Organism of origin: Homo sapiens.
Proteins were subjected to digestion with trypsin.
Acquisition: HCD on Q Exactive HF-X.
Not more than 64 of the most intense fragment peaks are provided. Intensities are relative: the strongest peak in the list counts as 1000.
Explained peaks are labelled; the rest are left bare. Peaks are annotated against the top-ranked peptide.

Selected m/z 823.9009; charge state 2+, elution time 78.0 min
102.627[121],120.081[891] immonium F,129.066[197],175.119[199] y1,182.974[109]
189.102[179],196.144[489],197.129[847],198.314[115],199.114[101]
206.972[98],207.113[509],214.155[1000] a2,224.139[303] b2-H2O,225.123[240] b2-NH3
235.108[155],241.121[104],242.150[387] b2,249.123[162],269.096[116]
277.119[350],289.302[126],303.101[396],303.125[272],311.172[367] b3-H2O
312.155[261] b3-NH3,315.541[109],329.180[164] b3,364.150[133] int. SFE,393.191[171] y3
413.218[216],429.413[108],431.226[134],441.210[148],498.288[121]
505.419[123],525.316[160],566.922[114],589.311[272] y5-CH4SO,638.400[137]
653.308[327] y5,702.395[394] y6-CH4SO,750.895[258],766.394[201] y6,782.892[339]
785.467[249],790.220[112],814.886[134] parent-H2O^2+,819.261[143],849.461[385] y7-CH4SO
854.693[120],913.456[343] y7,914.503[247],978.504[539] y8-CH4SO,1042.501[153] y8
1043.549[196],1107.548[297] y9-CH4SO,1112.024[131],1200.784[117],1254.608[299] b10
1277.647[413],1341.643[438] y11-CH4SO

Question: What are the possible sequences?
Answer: QLSFEEFIM(ox)LM(ox)AR - 99%

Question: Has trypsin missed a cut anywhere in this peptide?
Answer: No site was missed.

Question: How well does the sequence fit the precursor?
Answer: m/z (calc) = 823.8995; error = +1.7 ppm.

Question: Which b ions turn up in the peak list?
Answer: b2, b3 and b10.